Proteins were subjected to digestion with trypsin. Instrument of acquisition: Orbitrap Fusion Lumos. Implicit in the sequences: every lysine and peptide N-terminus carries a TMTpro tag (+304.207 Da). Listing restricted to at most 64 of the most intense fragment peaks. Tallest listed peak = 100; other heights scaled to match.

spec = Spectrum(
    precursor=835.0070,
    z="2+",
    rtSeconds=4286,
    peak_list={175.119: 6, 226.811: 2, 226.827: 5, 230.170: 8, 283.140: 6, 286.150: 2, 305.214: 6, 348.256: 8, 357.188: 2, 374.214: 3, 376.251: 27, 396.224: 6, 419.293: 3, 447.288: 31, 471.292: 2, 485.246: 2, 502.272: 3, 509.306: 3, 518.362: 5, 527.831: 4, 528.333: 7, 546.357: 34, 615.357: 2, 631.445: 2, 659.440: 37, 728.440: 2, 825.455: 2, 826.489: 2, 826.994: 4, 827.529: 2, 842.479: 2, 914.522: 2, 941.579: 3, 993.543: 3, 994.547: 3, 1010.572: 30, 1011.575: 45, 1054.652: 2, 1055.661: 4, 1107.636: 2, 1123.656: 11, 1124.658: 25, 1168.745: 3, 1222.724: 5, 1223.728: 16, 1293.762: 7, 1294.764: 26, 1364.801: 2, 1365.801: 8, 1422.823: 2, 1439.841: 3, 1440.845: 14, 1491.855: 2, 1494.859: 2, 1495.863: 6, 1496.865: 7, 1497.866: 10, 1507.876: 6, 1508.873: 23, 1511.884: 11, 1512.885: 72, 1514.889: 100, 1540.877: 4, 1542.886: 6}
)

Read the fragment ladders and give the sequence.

Neutral mass 1667.999 Da (precursor m/z 835.0070, 2+).

y-ion series, C-terminus onward, starting at 19.018 (water plus a proton):
y1 175.119: +156.101 = R
y3 374.214: +199.095 = a gap consistent with A + Q
y4 502.272: +128.058 = Q
y5 615.357: +113.085 = L/I
y6 728.440: +113.083 = L/I
y7 842.479: +114.039 = N
y9 1010.572: +168.093 = a gap consistent with A + P
y10 1123.656: +113.084 = L/I
y11 1222.724: +99.068 = V
y12 1293.762: +71.038 = A
Step from the last y ion to MH+: 375.24 = A with the terminal +304.21

Reading the b ions from the N-terminus, with a proton (1.007) as the start:
b1 376.251: +375.244 = A with the terminal +304.21
b2 447.288: +71.037 = A
b3 546.357: +99.069 = V
b4 659.440: +113.083 = L/I
b6 827.529: +168.089 = a gap consistent with A + P
b7 941.579: +114.050 = N
b8 1054.652: +113.073 = L/I

The steps fix AAVL<gap 168.089>NLLQ<gap 199.095>R, where a mass stands for residues that they leave open. Mass does not tell L from I, so L stands for either.

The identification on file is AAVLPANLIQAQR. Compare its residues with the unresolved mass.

168.089: PA, 168.090 by calculation
199.095: AQ, 199.096 by calculation
Calculated mass 1668.001 Da; observed 1667.999 Da.

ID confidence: 99%
Marked peaks: {"y_1 +R": 175.119, "y_3 +AQ": 374.214, "y_4 +Q": 502.272, "y_5 +I": 615.357, "y_6 +L": 728.440, "y_7 +N": 842.479, "y_9 +PA": 1010.572, "y_10 +L": 1123.656, "y_11 +V": 1222.724, "y_12 +A": 1293.762, "b_1 +A": 376.251, "b_2 +A": 447.288, "b_3 +V": 546.357, "b_4 +L": 659.440, "b_6 +PA": 827.529, "b_7 +N": 941.579, "b_8 +L": 1054.652, "y_2-NH3": 286.150, "y_3-NH3": 357.188, "y_4-NH3": 485.246, "y_7-NH3": 825.455, "y_9-NH3": 993.543, "a_1": 348.256, "a_2": 419.293, "a_3": 518.362, "a_4": 631.445, "precursor-NH3(2+)": 826.489, "internal PAN": 283.140, "internal LPAN": 396.224, "internal PANLI": 509.306, "cleaved tag": 305.214, "y_9-NH3 M+1": 994.547}